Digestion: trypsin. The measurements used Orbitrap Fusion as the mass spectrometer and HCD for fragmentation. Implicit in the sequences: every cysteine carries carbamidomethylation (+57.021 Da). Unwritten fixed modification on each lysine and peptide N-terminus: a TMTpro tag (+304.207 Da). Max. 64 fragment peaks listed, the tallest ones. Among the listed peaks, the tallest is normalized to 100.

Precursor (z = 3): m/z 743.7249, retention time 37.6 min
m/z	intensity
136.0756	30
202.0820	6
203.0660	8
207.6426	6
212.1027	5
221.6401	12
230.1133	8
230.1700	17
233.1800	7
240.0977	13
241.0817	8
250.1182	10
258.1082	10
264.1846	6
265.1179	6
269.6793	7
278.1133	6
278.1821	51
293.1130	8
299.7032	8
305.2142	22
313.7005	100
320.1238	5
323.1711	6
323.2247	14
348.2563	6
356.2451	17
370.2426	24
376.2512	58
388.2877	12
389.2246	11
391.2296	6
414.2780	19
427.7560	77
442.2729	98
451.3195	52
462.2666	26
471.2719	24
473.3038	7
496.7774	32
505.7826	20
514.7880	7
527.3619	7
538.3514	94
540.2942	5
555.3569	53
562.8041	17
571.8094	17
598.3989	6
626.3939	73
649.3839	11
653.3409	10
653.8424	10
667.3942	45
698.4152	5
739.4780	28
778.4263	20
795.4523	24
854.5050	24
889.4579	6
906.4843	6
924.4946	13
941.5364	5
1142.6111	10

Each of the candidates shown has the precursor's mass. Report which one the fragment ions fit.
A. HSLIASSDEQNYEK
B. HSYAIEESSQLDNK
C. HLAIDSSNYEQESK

Answer: C (HLAIDSSNYEQESK).

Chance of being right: 0.99
Fragment annotation: imm Y 136.0756 | internal SN 202.0820 | internal DS 203.0660 | b1^2 221.6401 | internal EQ-28 230.1133 | internal EQ-18 240.0977 | internal NY-28 250.1182 | internal EQ 258.1082 | internal YE-28 265.1179 | y2^2 269.6793 | internal NY 278.1133 | b2^2 278.1821 | internal YE 293.1130 | tag ion 305.2142 | b3^2 313.7005 | b4^2 370.2426 | y4-18^2 389.2246 | a1 414.2780 | b5^2 427.7560 | b1 442.2729 | y1 451.3195 | b6-18^2 462.2666 | b6^2 471.2719 | b7-18^2 505.7826 | b7^2 514.7880 | a2 527.3619 | y2 538.3514 | b2 555.3569 | b8-18^2 562.8041 | b8^2 571.8094 | a3 598.3989 | b3 626.3939 | y3-18 649.3839 | b9^2 653.3409 | b9^2 M+1 653.8424 | y3 667.3942 | b4 739.4780 | y4-17 778.4263 | y4 795.4523 | b5 854.5050 | y5-18 906.4843 | y5 924.4946 | b6 941.5364 | b8 1142.6111